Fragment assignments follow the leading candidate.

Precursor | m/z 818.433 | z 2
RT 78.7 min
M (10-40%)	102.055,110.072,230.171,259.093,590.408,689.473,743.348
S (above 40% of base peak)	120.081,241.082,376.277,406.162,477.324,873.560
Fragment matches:
- 376.277: y1
- 477.324: y2
- 590.408: y3
- 689.473: y4
- 873.560: y6
- 259.093: b2
- 406.162: b3
- 241.082: b2-H2O
- 102.055: a1
- 120.081: immonium F
- 230.171: tag ion
First choice: [Acetyl]-SEFLEDPSVLTK[TMT6plex]
Match probability: 0.99
Not ruled out: none
Mods: acetylation on the N-terminus and a TMT 6/10/11-plex tag on K12; Matched intensity: 95%; Cleavages seen: 7 of 11; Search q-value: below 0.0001; Protein: Thymopoietin a (tmpoa, Q5RGX4); Organism: Danio rerio; Precursor neutral mass: 1634.851 Da

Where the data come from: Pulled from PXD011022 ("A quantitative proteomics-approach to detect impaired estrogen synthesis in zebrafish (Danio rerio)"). Sample from Danio rerio. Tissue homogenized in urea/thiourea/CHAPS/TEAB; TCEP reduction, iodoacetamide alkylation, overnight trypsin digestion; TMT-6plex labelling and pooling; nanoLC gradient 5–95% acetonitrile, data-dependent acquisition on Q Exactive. Sample conditions: material: testis; time: 21 days exposure. Protease for the digest: trypsin. Which instrument? Q Exactive.